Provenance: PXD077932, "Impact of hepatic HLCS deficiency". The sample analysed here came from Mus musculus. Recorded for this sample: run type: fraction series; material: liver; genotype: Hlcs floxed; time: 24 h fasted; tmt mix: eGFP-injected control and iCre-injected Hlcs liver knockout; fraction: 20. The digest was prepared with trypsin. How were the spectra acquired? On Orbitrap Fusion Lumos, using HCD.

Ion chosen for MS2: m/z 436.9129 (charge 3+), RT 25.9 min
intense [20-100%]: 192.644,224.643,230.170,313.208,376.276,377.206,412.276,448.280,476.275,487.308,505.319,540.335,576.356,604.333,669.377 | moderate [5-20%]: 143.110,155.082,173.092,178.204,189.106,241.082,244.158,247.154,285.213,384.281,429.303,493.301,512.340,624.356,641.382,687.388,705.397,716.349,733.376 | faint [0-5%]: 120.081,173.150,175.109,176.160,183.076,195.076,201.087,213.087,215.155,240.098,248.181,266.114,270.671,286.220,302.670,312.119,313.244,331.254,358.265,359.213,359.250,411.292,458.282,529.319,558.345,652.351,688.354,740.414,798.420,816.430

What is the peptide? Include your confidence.
(tmt)-M(ox)VQEAEK(tmt)
Assignment confidence: 0.99
Next best: none

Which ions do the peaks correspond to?
* 173.092 = internal EA-CO
* 183.076 = internal EA-H2O
* 201.087 = internal EA
* 230.170 = cleaved tag
* 244.158 = y2-H2O++
* 358.265 = y1-H2O
* 359.250 = y1-NH3
* 376.276 = y1
* 377.206 = b1
* 412.276 = b2-CH4SO
* 448.280 = a2
* 476.275 = b2
* 487.308 = y2-H2O
* 505.319 = y2
* 540.335 = b3-CH4SO
* 558.345 = y3-H2O
* 576.356 = y3
* 604.333 = b3
* 669.377 = b4-CH4SO
* 687.388 = y4-H2O
* 705.397 = y4
* 716.349 = b4-NH3
* 733.376 = b4
* 740.414 = b5-CH4SO
* 816.430 = y5-NH3

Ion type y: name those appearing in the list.
y1, y2, y3 and y4.

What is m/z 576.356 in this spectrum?
The ion y3 gives the peak at m/z 576.356; it corresponds to the last 3 residues (AEK), charge 1+.

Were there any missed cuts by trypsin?
There are none.

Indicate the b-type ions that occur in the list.
b1, b2, b3 and b4.